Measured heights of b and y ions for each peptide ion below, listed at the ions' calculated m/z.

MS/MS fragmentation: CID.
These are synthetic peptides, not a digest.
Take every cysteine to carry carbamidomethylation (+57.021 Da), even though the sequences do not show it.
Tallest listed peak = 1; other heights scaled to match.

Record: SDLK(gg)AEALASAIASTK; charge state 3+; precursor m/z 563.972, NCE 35
- 203.0663 [0.02] b2
- 248.1605 [0.05] y2
- 260.1605 [0.01] y5 2+
- 295.6790 [0.02] y6 2+
- 315.1663 [0.02] b5 2+
- 316.1503 [0.05] b3
- 335.1925 [0.48] y3
- 339.1951 [0.08] y7 2+
- 374.7136 [0.09] y8 2+
- 379.6876 [0.03] b6 2+
- 406.2296 [0.32] y4
- 415.2061 [0.11] b7 2+
- 431.2556 [0.08] y9 2+
- 466.7742 [0.05] y10 2+
- 471.7482 [0.44] b8 2+
- 507.2667 [0.56] b9 2+
- 519.3137 [0.67] y5
- 531.2955 [0.06] y11 2+
- 550.7828 [0.32] b10 2+
- 558.2882 [0.05] b4
- 586.3013 [0.28] b11 2+
- 590.3508 [0.35] y6
- 629.3253 [0.16] b5
- 642.8433 [0.35] b12 2+
- 677.3828 [0.78] y7
- 678.3619 [1.00] b13 2+
- 687.8830 [0.08] y13 2+
- 721.8779 [0.10] b14 2+
- 744.4250 [0.17] y14 2+
- 748.4199 [0.41] y8
- 758.3679 [0.11] b6
- 772.4017 [0.10] b15 2+
- 829.4050 [0.21] b7
- 861.5040 [0.04] y9
- 942.4891 [0.10] b8
- 1013.5262 [0.03] b9
- 1171.5953 [0.02] b11

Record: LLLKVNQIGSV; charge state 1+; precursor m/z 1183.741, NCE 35
- 340.2595 [0.02] b3
- 468.3544 [0.02] b4
- 503.2824 [0.01] y5
- 567.4229 [0.22] b5
- 617.3253 [0.02] y6
- 681.4658 [0.13] b6
- 716.3937 [0.01] y7
- 809.5244 [0.30] b7
- 844.4887 [0.28] y8
- 922.6084 [1.00] b8
- 957.5728 [0.24] y9
- 979.6299 [0.27] b9
- 1066.6619 [0.51] b10

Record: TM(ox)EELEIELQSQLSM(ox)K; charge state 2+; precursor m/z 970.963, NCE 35
- 294.1482 [0.04] y2
- 378.1329 [0.07] b3
- 381.1802 [0.26] y3
- 494.2643 [0.31] y4
- 507.1755 [0.13] b4
- 596.8157 [0.03] y10 2+
- 620.2596 [0.15] b5
- 622.3229 [0.14] y5
- 661.3370 [0.04] y11 2+
- 709.3549 [1.00] y6
- 717.8791 [0.02] y12 2+
- 749.3022 [0.19] b6
- 837.4135 [0.57] y7
- 846.9216 [0.02] y14 2+
- 862.3863 [0.57] b7
- 920.4393 [0.03] y15 2+
- 950.4976 [0.95] y8
- 991.4288 [0.22] b8
- 1079.5402 [0.84] y9
- 1104.5129 [0.48] b9
- 1192.6241 [0.60] y10
- 1232.5715 [0.48] b10
- 1319.6035 [0.14] b11
- 1321.6667 [0.37] y11
- 1434.7509 [0.05] y12
- 1447.6621 [0.13] b12
- 1560.7462 [0.45] b13
- 1563.7935 [0.06] y13
- 1647.7782 [0.07] b14
- 1692.8361 [0.10] y14
- 1794.8136 [0.10] b15

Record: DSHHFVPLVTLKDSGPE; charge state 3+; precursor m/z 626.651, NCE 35
- 245.1132 [0.12] y2
- 302.1347 [0.06] y3
- 362.1641 [0.09] b6 2+
- 373.1900 [0.02] y7 2+
- 389.1667 [0.02] y4
- 410.6905 [0.18] b7 2+
- 423.7138 [0.23] y8 2+
- 467.2325 [0.40] b8 2+
- 473.2480 [0.12] y9 2+
- 477.1841 [0.02] b4
- 504.1936 [0.08] y5
- 516.7667 [0.92] b9 2+
- 567.2905 [0.42] b10 2+
- 578.3164 [1.00] y11 2+
- 632.2886 [0.24] y6
- 687.8801 [0.07] b12 2+
- 723.3209 [0.90] b6
- 745.3727 [0.48] y7
- 788.9095 [0.19] b14 2+
- 817.4203 [0.78] b15 2+
- 846.4203 [0.89] y8
- 865.9467 [0.03] b16 2+
- 933.4577 [0.22] b8
- 945.4888 [0.21] y9
- 1032.5261 [0.16] b9
- 1058.5729 [0.02] y10
- 1133.5739 [0.01] b10
- 1155.6256 [0.03] y11
- 1246.6578 [0.01] b11